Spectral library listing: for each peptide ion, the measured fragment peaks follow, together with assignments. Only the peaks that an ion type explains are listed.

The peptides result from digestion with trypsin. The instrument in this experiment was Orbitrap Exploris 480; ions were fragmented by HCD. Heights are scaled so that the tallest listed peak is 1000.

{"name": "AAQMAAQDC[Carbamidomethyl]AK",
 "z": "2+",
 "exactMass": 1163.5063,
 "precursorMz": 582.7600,
 "mz_values": [115.086,129.102,130.086,143.081,147.113,200.103,200.139,201.124,218.150,232.075,271.140,378.178,385.155,402.182,493.205,502.716,604.245,621.259,692.299,763.338,894.378,1005.407,1022.428],
 "intensity_values": [465,1000,83,518,288,238,78,63,100,54,497,235,70,106,286,253,103,195,423,711,606,127,56],
 "ann": ["a2","y1-H2O","y1-NH3","b2","y1","internal AQ","y2-H2O","y2-NH3","y2","internal C[Carbamidomethyl]A","b3","y3","b4-NH3","b4","y4","y9-H2O²⁺","y5-NH3","y5","y6","y7","y8","y9-NH3","y9"]}
Confidence in the match: almost certain, 99%

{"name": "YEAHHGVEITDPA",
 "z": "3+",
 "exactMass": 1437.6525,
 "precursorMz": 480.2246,
 "mz_values": [110.071,129.102,136.075,157.096,187.107,187.143,197.128,201.123,215.138,217.081,229.117,265.118,293.113,348.148,397.681,462.201,518.744,638.263,695.287,766.358,794.355,923.397],
 "intensity_values": [174,274,569,54,1000,40,103,374,108,47,81,189,97,49,79,373,59,59,70,37,120,342],
 "ann": ["imm. H","internal GV-CO","imm. Y","internal GV","y2","internal IT-CO","internal IT-H2O","internal VE-CO","internal IT","internal TD","internal VE","a2","b2","b6²⁺","b7²⁺","b8²⁺","b9²⁺","b5","b6","a7","b7","b8"]}
Confidence in the match: almost certain, 99%

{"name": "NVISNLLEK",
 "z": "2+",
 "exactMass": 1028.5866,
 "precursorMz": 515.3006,
 "mz_values": [129.101,130.085,147.112,186.122,214.117,258.142,276.153,315.163,389.235,428.248,616.359,703.393,816.475],
 "intensity_values": [228,79,133,1000,280,96,111,184,78,131,43,253,418],
 "ann": ["y1-H2O","y1-NH3","y1","a2","b2","y2-H2O","y2","internal ISN","y3","internal ISNL","y5","y6","y7"]}
Confidence in the match: almost certain, 99%

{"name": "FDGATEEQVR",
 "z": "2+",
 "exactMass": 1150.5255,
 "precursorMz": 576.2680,
 "mz_values": [112.087,120.081,129.066,158.092,175.119,235.107,244.093,258.109,263.102,320.123,402.247,531.288,660.329,761.377,832.410,871.428,889.433,986.454,1004.460],
 "intensity_values": [58,1000,80,53,625,203,54,68,208,203,70,145,163,388,80,46,448,51,251],
 "ann": ["imm. R-NH3","imm. F","internal GA","y1-NH3","y1","a2","internal DGA","internal EQ","b2","b3","y3","y4","y5","y6","y7","y8-H2O","y8","y9-H2O","y9"]}
Confidence in the match: almost certain, 99%

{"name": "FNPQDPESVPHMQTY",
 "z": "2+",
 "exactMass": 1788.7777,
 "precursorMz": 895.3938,
 "mz_values": [110.071,120.080,136.074,182.080,198.123,226.117,234.122,235.117,244.092,245.091,260.105,262.117,341.143,366.157,494.218,542.230,567.239,595.260,679.280,758.326,759.319,764.836,776.333,875.409,962.428,1170.522,1171.513,1188.529,1303.556,1414.592,1528.663],
 "intensity_values": [86,446,115,51,128,462,47,161,84,92,54,172,1000,69,152,54,60,85,64,91,64,123,815,69,91,52,54,471,191,50,80],
 "ann": ["imm. H","imm. F","imm. Y","y1","internal PQ-CO","internal PQ","a2","internal PH","internal QD","b2-NH3","internal MQ","b2","internal PQD","internal PHM","internal PHMQ","y4","internal PQDPE","internal PHMQT","y5","y6-H2O","y6-NH3","y13²⁺","y6","y7","y8","y10-H2O","y10-NH3","y10","y11","y12-NH3","y13"]}
Confidence in the match: almost certain, 99%

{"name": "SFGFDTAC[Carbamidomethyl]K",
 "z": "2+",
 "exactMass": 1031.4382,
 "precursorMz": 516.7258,
 "mz_values": [120.080,129.101,130.086,133.042,147.112,207.112,235.107,307.141,479.226,594.251,798.339],
 "intensity_values": [929,893,175,171,367,1000,242,197,109,108,347],
 "ann": ["imm. F","y1-H2O","y1-NH3","imm. C(cam)","y1","a2","b2","y2","y4","y5","y7"]}
Confidence in the match: almost certain, 99%